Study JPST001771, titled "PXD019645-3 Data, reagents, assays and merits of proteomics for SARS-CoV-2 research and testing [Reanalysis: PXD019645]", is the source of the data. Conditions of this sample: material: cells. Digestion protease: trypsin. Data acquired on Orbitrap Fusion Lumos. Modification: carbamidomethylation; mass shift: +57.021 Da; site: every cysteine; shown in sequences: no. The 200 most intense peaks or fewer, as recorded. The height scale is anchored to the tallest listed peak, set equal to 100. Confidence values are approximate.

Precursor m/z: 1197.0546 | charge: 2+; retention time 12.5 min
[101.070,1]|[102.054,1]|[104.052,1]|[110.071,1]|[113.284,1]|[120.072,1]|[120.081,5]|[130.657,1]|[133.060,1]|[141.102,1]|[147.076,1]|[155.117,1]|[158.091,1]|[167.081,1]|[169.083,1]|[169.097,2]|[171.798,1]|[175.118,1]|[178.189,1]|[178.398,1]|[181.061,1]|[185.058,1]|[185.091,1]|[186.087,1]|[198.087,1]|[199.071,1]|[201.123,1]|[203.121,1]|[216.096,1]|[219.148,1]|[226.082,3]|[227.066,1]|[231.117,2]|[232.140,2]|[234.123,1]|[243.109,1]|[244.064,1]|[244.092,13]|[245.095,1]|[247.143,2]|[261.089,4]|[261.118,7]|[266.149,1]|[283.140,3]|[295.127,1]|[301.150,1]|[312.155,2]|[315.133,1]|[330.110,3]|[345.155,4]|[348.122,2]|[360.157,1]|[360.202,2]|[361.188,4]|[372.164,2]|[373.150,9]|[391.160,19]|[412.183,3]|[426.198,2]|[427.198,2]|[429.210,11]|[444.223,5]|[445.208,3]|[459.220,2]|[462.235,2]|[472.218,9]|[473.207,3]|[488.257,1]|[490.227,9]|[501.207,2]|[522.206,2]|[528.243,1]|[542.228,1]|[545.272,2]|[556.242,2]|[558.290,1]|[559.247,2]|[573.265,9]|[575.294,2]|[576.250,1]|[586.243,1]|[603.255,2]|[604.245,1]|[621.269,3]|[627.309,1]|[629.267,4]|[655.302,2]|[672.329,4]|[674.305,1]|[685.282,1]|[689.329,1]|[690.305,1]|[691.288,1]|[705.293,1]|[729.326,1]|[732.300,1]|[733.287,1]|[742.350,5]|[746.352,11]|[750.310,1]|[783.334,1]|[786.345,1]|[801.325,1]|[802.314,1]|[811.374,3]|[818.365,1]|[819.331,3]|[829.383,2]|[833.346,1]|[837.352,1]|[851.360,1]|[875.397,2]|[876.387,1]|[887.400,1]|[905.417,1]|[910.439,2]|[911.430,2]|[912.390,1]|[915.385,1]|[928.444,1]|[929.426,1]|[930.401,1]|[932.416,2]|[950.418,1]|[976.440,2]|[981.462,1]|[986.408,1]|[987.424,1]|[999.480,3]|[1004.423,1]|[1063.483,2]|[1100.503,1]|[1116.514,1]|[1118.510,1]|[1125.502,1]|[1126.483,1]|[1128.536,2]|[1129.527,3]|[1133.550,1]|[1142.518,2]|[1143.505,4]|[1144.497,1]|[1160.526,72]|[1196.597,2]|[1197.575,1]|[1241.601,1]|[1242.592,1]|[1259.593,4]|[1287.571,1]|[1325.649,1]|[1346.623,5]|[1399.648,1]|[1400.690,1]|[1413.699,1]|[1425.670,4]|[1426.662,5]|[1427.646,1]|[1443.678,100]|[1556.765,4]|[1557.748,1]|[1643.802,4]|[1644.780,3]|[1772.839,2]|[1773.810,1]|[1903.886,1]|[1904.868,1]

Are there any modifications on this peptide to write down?
No modifications to list.

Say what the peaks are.
101.070 (immonium Q); 102.054 (a1); 104.052 (immonium M); 120.081 (immonium F); 158.091 (y1-NH3); 167.081 (PS-H2O internal); 175.118 (y1); 185.091 (PS internal); 186.087 (QG internal); 201.123 (SL internal); 203.121 (VM-CO internal); 216.096 (a2); 219.148 (FV-CO internal); 226.082 (b2-H2O); 227.066 (b2-NH3); 231.117 (VM internal); 232.140 (y2); 244.092 (b2); 245.095 (b2 iso1); 247.143 (FV internal); 261.089 (ME internal); 330.110 (MES-H2O internal); 348.122 (MES internal); 360.157 (VME internal); 360.202 (y3); 361.188 (NFV internal); 373.150 (b3-H2O); 391.160 (b3); 462.235 (a4); 472.218 (b4-H2O); 473.207 (b4-NH3); 488.257 (y4); 490.227 (b4); 575.294 (y5); 586.243 (PSTEGN internal); 603.255 (b5-H2O); 604.245 (b5-NH3); 621.269 (b5); 689.329 (y6); 729.326 (y7-NH3); 732.300 (b6-H2O); 733.287 (b6-NH3); 746.352 (y7); 750.310 (b6); 819.331 (b7-H2O); 837.352 (b7); 875.397 (y8); 932.416 (b8-H2O); 950.418 (b8); 976.440 (y9); 1063.483 (y10); 1116.514 (b10-H2O); 1142.518 (y11-H2O); 1143.505 (y11-NH3); 1160.526 (y11); 1241.601 (y12-H2O); 1259.593 (y12); 1346.623 (y13); 1399.648 (b13-H2O); 1425.670 (y14-H2O); 1426.662 (y14-NH3); 1443.678 (y14); 1556.765 (y15); 1643.802 (y16); 1772.839 (y17); 1903.886 (y18)

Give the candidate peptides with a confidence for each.
ENFVMESLPSVPSTEGNSQQGR - very high, 99%

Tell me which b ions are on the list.
b2, b3, b4, b5, b6, b7 and b8.

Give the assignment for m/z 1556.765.
That peak, m/z 1556.765, is y15: the last 15 residues (LPSVPSTEGNSQQGR), charge 1+.